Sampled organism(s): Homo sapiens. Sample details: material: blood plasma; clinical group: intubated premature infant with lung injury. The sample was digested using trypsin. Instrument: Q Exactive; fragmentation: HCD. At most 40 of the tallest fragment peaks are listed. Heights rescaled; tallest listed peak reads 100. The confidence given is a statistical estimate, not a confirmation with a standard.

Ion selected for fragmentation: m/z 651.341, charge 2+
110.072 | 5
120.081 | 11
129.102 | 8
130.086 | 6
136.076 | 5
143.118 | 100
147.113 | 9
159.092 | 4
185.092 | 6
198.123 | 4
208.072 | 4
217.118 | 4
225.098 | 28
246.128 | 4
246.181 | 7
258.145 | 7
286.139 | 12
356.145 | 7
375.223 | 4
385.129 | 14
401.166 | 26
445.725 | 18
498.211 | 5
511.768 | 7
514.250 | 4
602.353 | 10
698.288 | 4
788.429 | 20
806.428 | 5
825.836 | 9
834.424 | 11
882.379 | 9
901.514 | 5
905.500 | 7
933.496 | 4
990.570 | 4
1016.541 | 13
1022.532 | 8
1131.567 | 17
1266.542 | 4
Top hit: [Carbamidomethyl]-IDDIWNLEVK (confidence 85%); alternatively another sequence or form (confidence 15%)
Cleavages seen: 8 of 9
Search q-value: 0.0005
Protein: Apolipoprotein B-100 (APOB, P04114)
Explained peaks: 143.118 [a1], 401.166 [b3], 788.429 [y6], 1131.567 [y9], 1016.541 [y8], 286.139 [b2], 602.353 [y5], 147.113 [y1], 129.102 [y1-H2O], 258.145 [a2], 246.181 [y2], 130.086 [y1-NH3], 901.514 [y7], 514.250 [b4], 375.223 [y3], 159.092 [immonium W]